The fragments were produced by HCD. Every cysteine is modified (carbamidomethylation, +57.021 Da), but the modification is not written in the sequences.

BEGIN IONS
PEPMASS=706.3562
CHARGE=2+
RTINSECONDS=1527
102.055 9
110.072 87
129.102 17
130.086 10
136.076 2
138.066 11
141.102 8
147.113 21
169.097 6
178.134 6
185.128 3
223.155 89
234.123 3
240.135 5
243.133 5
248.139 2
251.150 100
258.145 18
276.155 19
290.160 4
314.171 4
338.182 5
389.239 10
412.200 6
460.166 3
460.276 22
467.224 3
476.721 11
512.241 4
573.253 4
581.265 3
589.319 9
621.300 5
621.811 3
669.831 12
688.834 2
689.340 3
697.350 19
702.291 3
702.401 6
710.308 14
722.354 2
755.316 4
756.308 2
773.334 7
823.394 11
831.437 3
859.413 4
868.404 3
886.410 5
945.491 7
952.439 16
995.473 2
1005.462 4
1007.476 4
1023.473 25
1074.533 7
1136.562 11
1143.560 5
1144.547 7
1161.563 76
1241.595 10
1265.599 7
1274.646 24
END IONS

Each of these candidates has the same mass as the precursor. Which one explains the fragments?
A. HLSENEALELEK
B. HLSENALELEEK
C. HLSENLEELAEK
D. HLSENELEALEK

D, peptide HLSENELEALEK. Tally of matched b and y ions: 18 for A, 13 for B, 19 for C and 23 for D.

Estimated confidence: 0.99
Fragment annotation:
  102.055 imm. E
  110.072 imm. H
  129.102 y1-H2O
  130.086 y1-NH3
  147.113 y1
  185.128 internal AL
  223.155 a2
  243.133 internal EL
  251.150 b2
  258.145 y2-H2O
  276.155 y2
  314.171 internal LEA
  338.182 b3
  389.239 y3
  412.200 b7^2+
  460.166 internal SENE
  460.276 y4
  467.224 b4
  476.721 b8^2+
  512.241 b9^2+
  581.265 b5
  589.319 y5
  697.350 precursor-H2O^2+
  702.401 y6
  710.308 b6
  823.394 b7
  945.491 y8
  952.439 b8
  995.473 a9
  1005.462 b9-H2O
  1023.473 b9
  1074.533 y9
  1136.562 b10
  1143.560 y10-H2O
  1161.563 y10
  1265.599 b11
  1274.646 y11